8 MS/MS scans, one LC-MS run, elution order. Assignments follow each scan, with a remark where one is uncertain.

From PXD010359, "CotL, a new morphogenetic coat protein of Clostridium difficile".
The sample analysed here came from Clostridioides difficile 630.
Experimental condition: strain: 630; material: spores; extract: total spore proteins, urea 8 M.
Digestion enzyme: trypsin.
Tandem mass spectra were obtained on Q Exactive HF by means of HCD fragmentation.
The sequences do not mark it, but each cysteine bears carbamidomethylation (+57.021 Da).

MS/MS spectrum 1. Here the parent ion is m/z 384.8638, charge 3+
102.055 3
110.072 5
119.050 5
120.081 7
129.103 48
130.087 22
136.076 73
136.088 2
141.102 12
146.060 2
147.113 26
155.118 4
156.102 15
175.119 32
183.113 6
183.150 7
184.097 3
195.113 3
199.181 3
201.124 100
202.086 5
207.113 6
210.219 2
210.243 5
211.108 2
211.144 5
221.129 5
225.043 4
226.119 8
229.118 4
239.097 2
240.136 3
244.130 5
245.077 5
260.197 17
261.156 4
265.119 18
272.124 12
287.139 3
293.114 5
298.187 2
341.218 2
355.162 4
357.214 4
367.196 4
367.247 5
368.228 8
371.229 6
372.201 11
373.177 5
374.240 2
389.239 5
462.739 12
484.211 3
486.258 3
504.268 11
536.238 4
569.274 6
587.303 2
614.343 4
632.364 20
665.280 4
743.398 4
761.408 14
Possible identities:
- DIYEKDELK (99%)
Precursor error: -1.3 ppm | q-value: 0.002 | Source protein: Threonine synthase (thrC, Q185Q9) | Measured neutral mass: 1151.570 Da
Matched peaks:
- 201.12: a2
- 136.08: imm(Y)
- 129.10: y1-H2O
- 147.11: y1
- 130.09: y1-NH3
- 632.36: y5
- 265.12: internal YE-CO
- 260.20: y2
- 761.41: y6
- 462.74: y7(2+)
- 372.20: y6-H2O(2+)
- 504.27: y4
- 371.23: y3-H2O
- 244.13: internal KD
- 293.11: internal YE
- 245.08: internal DE
- 389.24: y3
- 743.40: y6-H2O
- 229.12: b2
- 536.24: internal YEKD
- 486.26: y4-H2O
- 102.06: imm(E)
- 211.11: b2-H2O

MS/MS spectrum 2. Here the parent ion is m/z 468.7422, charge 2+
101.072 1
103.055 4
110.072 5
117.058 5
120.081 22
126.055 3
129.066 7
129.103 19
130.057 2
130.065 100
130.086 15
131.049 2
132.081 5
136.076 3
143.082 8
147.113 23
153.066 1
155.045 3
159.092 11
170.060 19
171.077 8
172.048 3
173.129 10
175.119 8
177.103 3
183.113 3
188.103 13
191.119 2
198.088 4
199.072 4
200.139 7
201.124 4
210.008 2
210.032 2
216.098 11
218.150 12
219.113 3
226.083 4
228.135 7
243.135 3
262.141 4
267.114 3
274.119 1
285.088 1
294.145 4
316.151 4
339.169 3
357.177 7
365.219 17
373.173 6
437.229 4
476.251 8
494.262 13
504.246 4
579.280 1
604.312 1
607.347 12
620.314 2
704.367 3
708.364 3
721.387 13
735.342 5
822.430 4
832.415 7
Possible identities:
- NTNIEFAK (99%)
Precursor error: -1.5 ppm | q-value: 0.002 | Source protein: Glucokinase, ROK family (CD630_22360, Q185B0) | Measured neutral mass: 935.470 Da
Matched peaks:
- 147.11: y1
- 120.08: imm(F)
- 129.10: y1-H2O
- 365.22: y3
- 130.09: y1-NH3
- 721.39: y6
- 188.10: a2
- 494.26: y4
- 218.15: y2
- 607.35: y5
- 216.10: b2
- 476.25: y4-H2O
- 357.18: internal NIE
- 200.14: y2-H2O
- 198.09: b2-H2O
- 201.12: y2-NH3
- 822.43: y7
- 504.25: internal NIEF
- 199.07: b2-NH3
- 339.17: internal NIE-H2O
- 704.37: y6-NH3

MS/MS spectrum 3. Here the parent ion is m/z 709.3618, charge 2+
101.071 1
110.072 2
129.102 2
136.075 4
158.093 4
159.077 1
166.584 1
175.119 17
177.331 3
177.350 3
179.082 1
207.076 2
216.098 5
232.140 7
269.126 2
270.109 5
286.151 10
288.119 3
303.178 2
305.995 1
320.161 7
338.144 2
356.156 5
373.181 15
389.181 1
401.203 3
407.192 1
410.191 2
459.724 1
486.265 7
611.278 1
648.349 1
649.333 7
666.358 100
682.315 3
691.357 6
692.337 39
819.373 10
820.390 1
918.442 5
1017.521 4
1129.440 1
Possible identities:
- ASEIVVHAYTDGR (90%)
Precursor error: +6.6 ppm | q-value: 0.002 | Source protein: Thiamine diphosphokinase (CD630_12150, Q18B79) | Measured neutral mass: 1416.709 Da
Matched peaks:
- 175.12: y1
- 819.37: y7
- 232.14: y2
- 270.11: b3-H2O
- 918.44: y8
- 158.09: y1-NH3
- 136.08: imm(Y)
- 401.20: b4
- 288.12: b3
- 682.32: y6
- 410.19: y7(2+)
- 110.07: imm(H)
- 611.28: y5
- 159.08: b2
- 459.72: y8(2+)

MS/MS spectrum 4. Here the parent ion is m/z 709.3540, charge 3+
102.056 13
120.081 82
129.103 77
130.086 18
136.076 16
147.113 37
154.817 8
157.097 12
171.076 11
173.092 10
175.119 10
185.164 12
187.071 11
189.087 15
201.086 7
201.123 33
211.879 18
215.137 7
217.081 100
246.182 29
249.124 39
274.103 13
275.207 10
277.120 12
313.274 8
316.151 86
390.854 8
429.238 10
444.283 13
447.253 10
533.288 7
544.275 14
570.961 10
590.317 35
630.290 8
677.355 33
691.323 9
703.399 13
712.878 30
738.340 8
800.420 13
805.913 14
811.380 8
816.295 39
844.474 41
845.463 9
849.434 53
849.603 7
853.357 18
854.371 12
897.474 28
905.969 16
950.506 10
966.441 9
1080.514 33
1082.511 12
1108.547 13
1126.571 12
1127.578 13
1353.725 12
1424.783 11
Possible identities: none found
Measured neutral mass: 2125.040 Da

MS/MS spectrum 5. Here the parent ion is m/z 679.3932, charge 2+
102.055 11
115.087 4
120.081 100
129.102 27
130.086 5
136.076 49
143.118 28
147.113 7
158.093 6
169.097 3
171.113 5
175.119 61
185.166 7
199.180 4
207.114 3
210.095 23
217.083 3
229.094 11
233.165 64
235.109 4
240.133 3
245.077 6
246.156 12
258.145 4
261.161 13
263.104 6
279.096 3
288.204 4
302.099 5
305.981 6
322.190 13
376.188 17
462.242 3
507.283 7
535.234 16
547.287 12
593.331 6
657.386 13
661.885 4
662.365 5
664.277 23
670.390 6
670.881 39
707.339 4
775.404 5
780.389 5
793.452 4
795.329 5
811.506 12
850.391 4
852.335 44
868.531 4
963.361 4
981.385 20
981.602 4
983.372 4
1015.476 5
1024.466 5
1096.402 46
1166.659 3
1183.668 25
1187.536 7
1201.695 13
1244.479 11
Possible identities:
- RLTLVVEGLSDR (75%)
Measured neutral mass: 1356.772 Da
Matched peaks:
- 175.12: y1
- 670.88: precursor-NH3(2+)
- 1183.67: b11
- 1201.70: y11
- 811.51: b7
- 547.29: y5
- 102.06: imm(E)
- 158.09: y1-NH3
- 670.39: precursor-H2O(2+)
- 775.40: y7
- 868.53: b8
- 981.60: b9
- 258.15: internal GLS
- 1166.66: b11-NH3
- 240.13: internal GLS-H2O
Probable co-eluting peptide: LFDEGMECEAR [z=2] - y2 246.16, b2 261.16, b3 376.19, y4 535.23, y5 664.28, y7 852.34, y8 981.39, y9 1096.40

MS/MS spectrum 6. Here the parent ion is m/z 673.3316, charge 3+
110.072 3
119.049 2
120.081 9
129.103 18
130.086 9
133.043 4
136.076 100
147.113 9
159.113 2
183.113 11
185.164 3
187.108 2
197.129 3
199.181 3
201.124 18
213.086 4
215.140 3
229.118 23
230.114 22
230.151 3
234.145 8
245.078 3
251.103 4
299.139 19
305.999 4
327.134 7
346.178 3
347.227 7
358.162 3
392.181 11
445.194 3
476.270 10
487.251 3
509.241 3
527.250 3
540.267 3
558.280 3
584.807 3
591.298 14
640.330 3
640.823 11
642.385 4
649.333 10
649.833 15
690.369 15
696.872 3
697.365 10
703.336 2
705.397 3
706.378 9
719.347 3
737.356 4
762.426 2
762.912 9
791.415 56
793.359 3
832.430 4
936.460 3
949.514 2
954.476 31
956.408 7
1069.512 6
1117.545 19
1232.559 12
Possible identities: no confident match
Measured neutral mass: 2016.973 Da

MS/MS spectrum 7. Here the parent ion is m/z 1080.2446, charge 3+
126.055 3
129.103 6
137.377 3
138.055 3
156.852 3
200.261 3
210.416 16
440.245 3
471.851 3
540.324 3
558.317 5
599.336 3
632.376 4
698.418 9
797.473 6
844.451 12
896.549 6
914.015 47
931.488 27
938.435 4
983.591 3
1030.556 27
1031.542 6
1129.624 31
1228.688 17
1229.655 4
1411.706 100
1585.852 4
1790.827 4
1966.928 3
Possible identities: no confident match
Measured neutral mass: 3237.712 Da

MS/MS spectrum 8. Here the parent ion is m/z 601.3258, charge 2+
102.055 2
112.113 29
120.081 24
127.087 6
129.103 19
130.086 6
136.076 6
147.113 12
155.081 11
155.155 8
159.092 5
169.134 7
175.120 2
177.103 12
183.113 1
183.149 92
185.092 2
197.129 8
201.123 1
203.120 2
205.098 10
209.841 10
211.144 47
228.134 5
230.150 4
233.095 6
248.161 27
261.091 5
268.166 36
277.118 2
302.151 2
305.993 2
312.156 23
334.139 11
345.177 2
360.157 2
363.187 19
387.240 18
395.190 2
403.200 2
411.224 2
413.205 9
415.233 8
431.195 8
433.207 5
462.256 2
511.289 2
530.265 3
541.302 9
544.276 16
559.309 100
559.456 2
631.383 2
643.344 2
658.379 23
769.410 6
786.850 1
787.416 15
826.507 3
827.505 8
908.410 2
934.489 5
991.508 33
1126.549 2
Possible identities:
- TKSEIVSYFK (40%)
Measured neutral mass: 1200.637 Da
Matched peaks:
- 559.31: b5
- 120.08: imm(F)
- 658.38: b6
- 129.10: y1-H2O
- 544.28: y4
- 147.11: y1
- 541.30: b5-H2O
- 130.09: y1-NH3
- 136.08: imm(Y)
- 230.15: b2
- 643.34: y5
- 345.18: internal KSE
- 102.06: imm(E)